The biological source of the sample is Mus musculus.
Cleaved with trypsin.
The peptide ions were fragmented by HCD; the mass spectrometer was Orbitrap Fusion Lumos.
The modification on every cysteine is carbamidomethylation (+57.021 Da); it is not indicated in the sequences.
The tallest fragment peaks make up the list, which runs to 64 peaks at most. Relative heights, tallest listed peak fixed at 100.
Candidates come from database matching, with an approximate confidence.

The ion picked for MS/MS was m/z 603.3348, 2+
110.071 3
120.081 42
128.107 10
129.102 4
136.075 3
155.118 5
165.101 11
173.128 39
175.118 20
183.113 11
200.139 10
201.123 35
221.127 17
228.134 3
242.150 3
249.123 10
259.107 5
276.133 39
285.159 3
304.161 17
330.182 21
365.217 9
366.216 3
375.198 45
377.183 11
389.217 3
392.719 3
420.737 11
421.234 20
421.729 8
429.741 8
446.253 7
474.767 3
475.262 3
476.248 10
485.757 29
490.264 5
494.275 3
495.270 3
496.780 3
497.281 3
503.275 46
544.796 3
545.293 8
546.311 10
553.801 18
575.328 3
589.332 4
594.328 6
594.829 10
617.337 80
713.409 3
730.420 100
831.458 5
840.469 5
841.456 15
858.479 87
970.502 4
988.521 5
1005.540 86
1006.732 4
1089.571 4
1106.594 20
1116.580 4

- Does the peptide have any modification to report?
  Yes, modified as follows: a diglycine remnant of ubiquitin on K6.

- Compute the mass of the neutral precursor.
  With 1.00728 as the proton mass, (m/z − 1.00728) × 2 = 1204.655 Da.

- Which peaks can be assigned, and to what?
  120.081	imm. F
173.128	a2
175.118	y1
183.113	b2-H2O
201.123	b2
221.127	int TF-CO
242.150	int QL
249.123	int TF
276.133	int FQ
304.161	y2
330.182	b3-H2O
375.198	y3
377.183	int TFQ
389.217	int FQL
420.737	y6-H2O++
421.234	y6-NH3++
429.741	y6++
476.248	b4
490.264	int TFQL
494.275	y7-H2O++
503.275	y7++
544.796	y8-H2O++
545.293	y8-NH3++
553.801	y8++
589.332	b5
594.328	prec-H2O++
617.337	y4
730.420	y5
840.469	y6-H2O
841.456	y6-NH3
858.479	y6
988.521	y7-NH3
1005.540	y7
1089.571	y8-NH3
1106.594	y8

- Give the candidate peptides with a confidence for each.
  VTFQLK(gg)AER [secure]

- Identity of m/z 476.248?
  The ion observed at m/z 476.248 is b4. It represents the first 4 residues (VTFQ), charge 1+.